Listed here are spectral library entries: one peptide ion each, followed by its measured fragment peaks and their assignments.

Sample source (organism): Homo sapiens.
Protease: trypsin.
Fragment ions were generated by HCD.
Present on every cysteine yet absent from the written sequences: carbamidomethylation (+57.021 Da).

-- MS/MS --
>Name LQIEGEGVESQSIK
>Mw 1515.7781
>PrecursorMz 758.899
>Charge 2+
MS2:
104.053 : 2
110.072 : 4
120.081 : 3
129.103 : 8 y1-H2O
130.086 : 5 y1-NH3
131.118 : 24
136.076 : 5
147.113 : 13 y1
169.097 : 4
187.071 : 3 EG internal
197.092 : 3
197.128 : 4
208.097 : 4
214.119 : 7
214.155 : 8 a2
215.138 : 6 IE-CO internal
225.123 : 19 b2-NH3
227.103 : 2
242.150 : 100 b2
243.132 : 7 IE internal
257.160 : 3
258.144 : 4
275.171 : 4
300.156 : 4 IEG internal
347.227 : 5 y3
355.234 : 13 b3
371.192 : 5 QIE internal
438.232 : 6
475.285 : 3 y4
484.277 : 4 b4
557.253 : 3
562.322 : 12 y5
563.315 : 2
585.286 : 2
638.332 : 6 y12²⁺
638.825 : 2
691.361 : 13 y6
693.351 : 8 y13-H2O²⁺
693.844 : 5 y13-NH3²⁺
708.822 : 4
725.877 : 2
727.338 : 2
741.379 : 2
743.853 : 2
752.399 : 11
790.428 : 3 y7
847.452 : 25 y8
899.479 : 7
900.466 : 7
976.508 : 6 y9
998.454 : 2
1028.485 : 3
1033.518 : 36 y10
1113.458 : 3
1144.544 : 7 y11-H2O
1145.526 : 4 y11-NH3
1162.301 : 1
1162.556 : 31 y11
1186.558 : 2
1257.617 : 2 b12
1275.644 : 41 y12
1277.630 : 3
1301.585 : 4
1302.599 : 5
Assignment confidence: 99%

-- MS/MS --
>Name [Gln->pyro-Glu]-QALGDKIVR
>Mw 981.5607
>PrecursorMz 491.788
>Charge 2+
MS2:
101.072 : 9 immonium Q
102.055 : 16
104.053 : 4
110.072 : 34
112.087 : 6 immonium R-NH3
115.087 : 7
116.071 : 6
120.081 : 64
127.051 : 4
127.087 : 8
129.066 : 6
129.102 : 100
130.087 : 17
136.076 : 22
141.102 : 5
143.118 : 9
147.113 : 20
155.081 : 13 a2
157.061 : 4
157.097 : 4
157.134 : 6
158.092 : 9 y1-NH3
169.097 : 4
169.134 : 7
171.113 : 8
173.129 : 4
175.119 : 55 y1
183.076 : 4 b2
183.113 : 5
183.149 : 5
185.129 : 4
191.118 : 6
197.128 : 9
199.180 : 6
201.124 : 8
212.103 : 6
215.139 : 4
219.149 : 4
226.119 : 12
231.115 : 5
240.134 : 4
244.129 : 5
260.197 : 6
268.165 : 4 a3
272.172 : 4
274.187 : 14 y2
283.141 : 5
286.140 : 5 LGD internal
296.160 : 6 b3
303.213 : 5
344.211 : 12 y6²⁺
387.272 : 21 y3
400.752 : 8 y7²⁺
414.234 : 4 LGDK internal
424.186 : 4
515.367 : 28 y4
516.262 : 4
614.323 : 4
630.397 : 10 y5
670.393 : 4 y6-NH3
687.415 : 38 y6
770.419 : 4
787.435 : 6
800.503 : 4 y7
Assignment confidence: 99%

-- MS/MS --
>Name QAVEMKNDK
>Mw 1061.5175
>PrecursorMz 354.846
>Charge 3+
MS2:
102.055 : 30 immonium E
104.053 : 83 immonium M
110.072 : 59
112.076 : 24
120.081 : 15
126.022 : 21
129.102 : 90 y1-H2O
130.086 : 46 y1-NH3
136.076 : 97
143.118 : 11
147.113 : 61 y1
148.076 : 6
154.097 : 10
155.082 : 31
156.077 : 100
167.081 : 6
182.093 : 15 b2-H2O
183.077 : 9 b2-NH3
201.123 : 11
205.098 : 12
222.095 : 16
223.108 : 21
226.118 : 7
229.118 : 12
240.134 : 8
244.129 : 6 y2-H2O
249.098 : 14
251.102 : 10
254.149 : 8
258.145 : 32
262.141 : 10 y2
265.118 : 11
267.113 : 54
276.155 : 23
280.639 : 32
281.134 : 10
281.161 : 9 b3-H2O
282.144 : 6 b3-NH3
285.010 : 19
285.119 : 34
293.113 : 17
318.163 : 23 y5²⁺
328.713 : 13
330.635 : 18
339.907 : 6
348.843 : 16 p-H2O³⁺
349.507 : 6
373.679 : 45 y6-H2O²⁺
376.183 : 28 y3
382.683 : 7 y6²⁺
396.151 : 25
410.204 : 27 b4-H2O
414.160 : 23
432.221 : 14 y7²⁺
432.718 : 6
439.219 : 26
468.239 : 8
504.277 : 21 y4
560.267 : 6
577.224 : 48
600.244 : 6
635.318 : 17 y5
746.339 : 7
764.358 : 11 y6
Assignment confidence: 99%